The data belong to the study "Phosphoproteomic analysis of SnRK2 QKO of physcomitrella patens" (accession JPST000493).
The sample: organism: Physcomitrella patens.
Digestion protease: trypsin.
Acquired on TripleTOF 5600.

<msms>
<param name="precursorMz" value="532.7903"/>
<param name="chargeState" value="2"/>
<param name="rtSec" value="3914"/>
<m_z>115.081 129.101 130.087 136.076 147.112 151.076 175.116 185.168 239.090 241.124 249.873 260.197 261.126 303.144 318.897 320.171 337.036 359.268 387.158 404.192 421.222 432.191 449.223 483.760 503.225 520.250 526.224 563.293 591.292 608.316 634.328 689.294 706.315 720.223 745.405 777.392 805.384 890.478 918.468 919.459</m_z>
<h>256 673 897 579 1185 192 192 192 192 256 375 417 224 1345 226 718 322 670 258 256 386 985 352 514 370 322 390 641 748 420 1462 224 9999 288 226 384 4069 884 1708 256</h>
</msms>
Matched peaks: 147.112 [y1], 260.197 [y2], 359.268 [y3], 745.405 [y7], 320.171 [b2], 449.223 [b3], 520.250 [b4], 591.292 [b5], 706.315 [b6], 805.384 [b7], 918.468 [b8], 129.101 [y1-18], 130.087 [y1-17], 303.144 [b2-17], 432.191 [b3-17], 503.225 [b4-17], 689.294 [b6-17], 421.222 [a3], 563.293 [a5], 777.392 [a7], 890.478 [a8], 136.076 [immonium Y]
Candidates, best first:
1. YREAADVIK [0.99]
Elemental formula: C47H77N13O15; Mass error: -0.2 ppm; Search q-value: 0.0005; Order taken from the database: Y1-R2